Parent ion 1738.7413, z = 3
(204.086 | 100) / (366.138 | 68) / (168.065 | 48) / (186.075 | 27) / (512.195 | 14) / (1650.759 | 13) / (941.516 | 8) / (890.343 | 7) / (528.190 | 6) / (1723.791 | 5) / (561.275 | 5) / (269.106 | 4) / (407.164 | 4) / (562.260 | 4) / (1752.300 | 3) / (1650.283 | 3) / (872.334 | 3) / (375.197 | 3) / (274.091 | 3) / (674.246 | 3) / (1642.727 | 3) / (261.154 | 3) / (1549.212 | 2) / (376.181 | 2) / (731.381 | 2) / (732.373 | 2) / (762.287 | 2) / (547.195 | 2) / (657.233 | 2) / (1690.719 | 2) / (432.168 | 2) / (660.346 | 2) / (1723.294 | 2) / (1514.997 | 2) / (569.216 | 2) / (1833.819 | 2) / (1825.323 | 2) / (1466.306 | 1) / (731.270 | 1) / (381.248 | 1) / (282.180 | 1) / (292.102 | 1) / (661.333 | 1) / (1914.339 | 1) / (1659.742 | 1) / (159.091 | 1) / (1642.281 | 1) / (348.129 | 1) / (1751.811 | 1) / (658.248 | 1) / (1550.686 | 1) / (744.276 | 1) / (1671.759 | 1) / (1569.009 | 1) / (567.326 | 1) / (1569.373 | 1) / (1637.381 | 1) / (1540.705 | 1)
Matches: unknown
Neutral mass: 5213.202 Da

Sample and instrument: enzyme=trypsin. The fragments were produced by HCD.